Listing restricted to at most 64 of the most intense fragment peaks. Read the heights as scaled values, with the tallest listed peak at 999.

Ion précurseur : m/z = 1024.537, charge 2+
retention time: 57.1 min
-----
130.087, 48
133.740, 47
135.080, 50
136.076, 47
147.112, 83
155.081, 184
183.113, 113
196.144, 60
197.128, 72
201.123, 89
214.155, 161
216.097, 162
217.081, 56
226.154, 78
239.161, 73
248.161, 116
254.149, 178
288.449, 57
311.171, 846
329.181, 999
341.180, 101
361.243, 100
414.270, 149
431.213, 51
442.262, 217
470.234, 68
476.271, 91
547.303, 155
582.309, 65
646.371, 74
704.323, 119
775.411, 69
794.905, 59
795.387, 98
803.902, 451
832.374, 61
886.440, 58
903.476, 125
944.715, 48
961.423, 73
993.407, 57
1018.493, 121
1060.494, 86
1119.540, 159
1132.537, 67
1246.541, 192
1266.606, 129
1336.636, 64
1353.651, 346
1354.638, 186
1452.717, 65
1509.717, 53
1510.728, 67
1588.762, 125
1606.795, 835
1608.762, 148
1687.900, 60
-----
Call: LSQIPGVSFTDQEVADLTK, 99%
Calculated mass: 2047.0474 Da | Share of listed intensity explained: 77% | Bond coverage: 17 of 18 | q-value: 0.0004 | Measured neutral mass: 2047.059 Da | Order taken from the database: L1-S2
What each peak is: 130.087 = y1-NH3; 147.112 = y1; 155.081 = int. PG; 183.113 = b2-H2O; 201.123 = b2; 216.097 = int. SQ; 217.081 = int. TD; 248.161 = y2; 254.149 = int. PGV; 311.171 = b3-H2O; 329.181 = b3; 341.180 = int. PGVS; 361.243 = y3; 414.270 = a4; 442.262 = b4; 476.271 = y4; 547.303 = y5; 646.371 = y6; 775.411 = y7; 794.905 = y15-H2O++; 795.387 = y15-NH3++; 803.902 = y15++; 886.440 = y8-NH3; 903.476 = y8; 1018.493 = y9; 1119.540 = y10; 1266.606 = y11; 1336.636 = y12-NH3; 1353.651 = y12; 1452.717 = y13; 1509.717 = y14; 1510.728 = y14 iso1; 1588.762 = y15-H2O; 1606.795 = y15

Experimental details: The digestion used trypsin. Fragment spectra were generated by HCD and measured on Q Exactive.